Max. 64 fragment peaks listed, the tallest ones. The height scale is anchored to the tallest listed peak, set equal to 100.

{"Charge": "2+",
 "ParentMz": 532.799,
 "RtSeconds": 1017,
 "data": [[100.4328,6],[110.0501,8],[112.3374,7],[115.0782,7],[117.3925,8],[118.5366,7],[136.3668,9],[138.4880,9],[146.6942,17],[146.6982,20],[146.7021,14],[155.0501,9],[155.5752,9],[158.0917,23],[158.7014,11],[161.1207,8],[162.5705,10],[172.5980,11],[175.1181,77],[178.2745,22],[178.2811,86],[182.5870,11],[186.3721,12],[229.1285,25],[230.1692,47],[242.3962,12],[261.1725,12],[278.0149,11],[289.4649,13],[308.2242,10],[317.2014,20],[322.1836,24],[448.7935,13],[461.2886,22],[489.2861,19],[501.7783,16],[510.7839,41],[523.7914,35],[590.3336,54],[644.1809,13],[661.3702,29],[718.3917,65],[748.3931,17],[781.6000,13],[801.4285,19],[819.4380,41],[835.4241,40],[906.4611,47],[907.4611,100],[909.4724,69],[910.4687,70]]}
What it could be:
1. [TMT6plex]-STATAGTAR - 0.99
Formula: C40[13C]4H78N13[15N]O16
Cleavages seen: 7 of 8
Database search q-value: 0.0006
Protein: Complement C5 (C5, A0A8I3NVC1)
Protein positions: 1238-1246
Neutral mass: 1063.583 Da
Residues the ladder does not order: T2-A3
Fragment matches: y(1) at 175.1181 | y(8) at 748.3931 | b(1) at 317.2014 | b(3) at 489.2861 | b(4) at 590.3336 | b(5) at 661.3702 | b(6) at 718.3917 | b(7) at 819.4380 | y(1)-NH3 at 158.0917 | y(2)-NH3 at 229.1285 | b(7)-H2O at 801.4285 | a(3) at 461.2886 | precursor-H2O++ at 523.7914 | intact tag at 230.1692

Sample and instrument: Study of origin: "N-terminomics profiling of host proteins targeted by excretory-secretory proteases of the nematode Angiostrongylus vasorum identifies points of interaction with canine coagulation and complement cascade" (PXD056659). Species listed for the study: Canis lupus familiaris and Angiostrongylus vasorum. Sample details: material: serum; health: healthy; tmt channels: Angiostrongylus vasorum ESP-treated and PBS control, 5 dogs each; extract: post-polymer N-terminal peptides (TAILS). The sample was digested using trypsin. Instrument = Orbitrap Fusion Lumos; fragmentation = HCD.